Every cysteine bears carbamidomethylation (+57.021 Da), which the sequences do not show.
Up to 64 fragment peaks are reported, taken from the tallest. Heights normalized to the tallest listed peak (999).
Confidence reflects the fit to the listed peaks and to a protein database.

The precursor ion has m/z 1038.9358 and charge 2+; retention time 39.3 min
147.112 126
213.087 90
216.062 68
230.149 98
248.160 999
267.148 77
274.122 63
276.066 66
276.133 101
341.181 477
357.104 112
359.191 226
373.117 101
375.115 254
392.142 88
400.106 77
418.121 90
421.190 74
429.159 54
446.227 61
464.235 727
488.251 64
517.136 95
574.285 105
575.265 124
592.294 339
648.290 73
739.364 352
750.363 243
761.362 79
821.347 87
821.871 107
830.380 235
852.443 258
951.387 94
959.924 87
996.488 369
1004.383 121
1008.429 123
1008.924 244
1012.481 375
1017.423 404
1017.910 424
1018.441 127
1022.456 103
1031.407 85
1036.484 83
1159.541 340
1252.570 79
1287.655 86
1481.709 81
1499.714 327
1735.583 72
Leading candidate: (+43.01)-N(+0.98)GSDCPDKFCLFQSETK (confident, 99%)
Modifications: carbamylation on the N-terminus and deamidation on N1 | Elemental formula: C86H129N23O33S2 | Theoretical neutral mass: 2075.8565 Da | Precursor error: +0.3 ppm | Bond coverage: 13 of 16 | Organism: Homo sapiens | Precursor neutral mass: 2075.857 Da
Explained peaks:
  147.112 y(1)
  213.087 internal PD
  216.062 b(2)
  230.149 y(2)-H2O
  248.160 y(2)
  274.122 internal CL
  276.066 internal DC
  276.133 internal FQ
  341.181 internal PDK
  359.191 y(3)-H2O
  373.117 internal DCP
  400.106 b(4)-H2O
  418.121 b(4)
  421.190 internal FCL
  446.227 y(4)-H2O
  464.235 y(4)
  488.251 internal PDKF
  574.285 y(5)-H2O
  575.265 y(5)-NH3
  592.294 y(5)
  739.364 y(6)
  750.363 y(12)++
  761.362 internal PDKFCL
  821.871 y(13)-NH3++
  830.380 y(13)++
  852.443 y(7)
  959.924 y(16)++
  1012.481 y(8)
  1159.541 y(9)
  1287.655 y(10)
  1481.709 y(12)-H2O
  1499.714 y(12)

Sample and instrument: The specimen is from Homo sapiens. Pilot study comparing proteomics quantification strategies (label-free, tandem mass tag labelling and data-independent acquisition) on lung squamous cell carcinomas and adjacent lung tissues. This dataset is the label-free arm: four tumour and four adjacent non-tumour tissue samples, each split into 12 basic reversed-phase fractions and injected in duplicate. Sample details: material: lung tissue; clinical group: lung squamous cell carcinoma tumor; method: label-free LC-MS/MS, Q Exactive, basic reversed-phase fractionation; fraction: bRPLC fraction 09. Protease used: trypsin. Fragmentation technique: HCD.